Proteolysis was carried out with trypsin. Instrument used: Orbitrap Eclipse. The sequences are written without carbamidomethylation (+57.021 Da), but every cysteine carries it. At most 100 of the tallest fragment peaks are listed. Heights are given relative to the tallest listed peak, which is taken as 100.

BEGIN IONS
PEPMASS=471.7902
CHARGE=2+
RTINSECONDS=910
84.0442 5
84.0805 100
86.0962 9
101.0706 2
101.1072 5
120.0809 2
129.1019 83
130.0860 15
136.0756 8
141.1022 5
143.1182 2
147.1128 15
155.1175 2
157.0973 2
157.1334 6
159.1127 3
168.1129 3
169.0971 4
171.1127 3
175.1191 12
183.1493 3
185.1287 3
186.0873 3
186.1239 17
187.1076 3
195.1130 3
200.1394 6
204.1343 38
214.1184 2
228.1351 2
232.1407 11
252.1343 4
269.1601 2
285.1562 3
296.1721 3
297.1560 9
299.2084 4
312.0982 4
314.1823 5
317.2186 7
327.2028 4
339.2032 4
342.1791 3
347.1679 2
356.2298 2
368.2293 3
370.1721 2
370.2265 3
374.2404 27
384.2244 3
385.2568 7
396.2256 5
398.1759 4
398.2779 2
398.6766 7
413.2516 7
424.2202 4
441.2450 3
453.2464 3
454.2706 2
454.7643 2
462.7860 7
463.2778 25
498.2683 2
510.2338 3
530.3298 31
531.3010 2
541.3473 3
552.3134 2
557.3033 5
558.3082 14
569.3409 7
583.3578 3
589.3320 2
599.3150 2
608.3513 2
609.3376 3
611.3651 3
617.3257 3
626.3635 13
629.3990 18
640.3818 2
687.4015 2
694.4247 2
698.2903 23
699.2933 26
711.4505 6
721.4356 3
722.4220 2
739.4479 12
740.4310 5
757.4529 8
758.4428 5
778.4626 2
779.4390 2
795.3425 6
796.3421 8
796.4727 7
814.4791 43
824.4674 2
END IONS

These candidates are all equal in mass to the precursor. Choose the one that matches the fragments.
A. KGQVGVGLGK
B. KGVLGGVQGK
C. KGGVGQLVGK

A.

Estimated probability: 99%
Assigned peaks:
imm(K-NH3) 84.0805
y1-H2O 129.1019
y9 814.4791
y2 204.1343
y6 530.3298
y4 374.2404
precursor-NH3 2+ 463.2778
y7 629.3990
b2 186.1239
y1 147.1128
y1-NH3 130.0860
b7 626.3635
b8 739.4479
imm(L/I) 86.0962
b3-NH3 297.1560
y8 757.4529
b4 413.2516
precursor-H2O 2+ 462.7860
b6 569.3409
y3 317.2186
b9 796.4727
a4 385.2568
a8 711.4505
int QV-CO 200.1394
b4-NH3 396.2256
y8-NH3 740.4310
imm(Q-NH3) 84.0442
b3 314.1823
a1 101.1072
b2-NH3 169.0971
y3-H2O 299.2084
int GVGL 327.2028
b8 2+ 370.2265
b7-NH3 609.3376
int GQ 186.0873
int GQV 285.1562
a6 541.3473
int GQVG 342.1791
b2-H2O 168.1129
b3-H2O 296.1721
y2-NH3 187.1076
b5-NH3 453.2464
int QVGV 384.2244
int GL 171.1127
b8-H2O 721.4356
y4-H2O 356.2298
int GVG 214.1184
b9-NH3 779.4390
b8-NH3 722.4220
int GL-CO 143.1182
imm(Q) 101.0706
b9-H2O 778.4626
int QV 228.1351
b7-H2O 608.3513
b6-NH3 552.3134
int VG 157.0973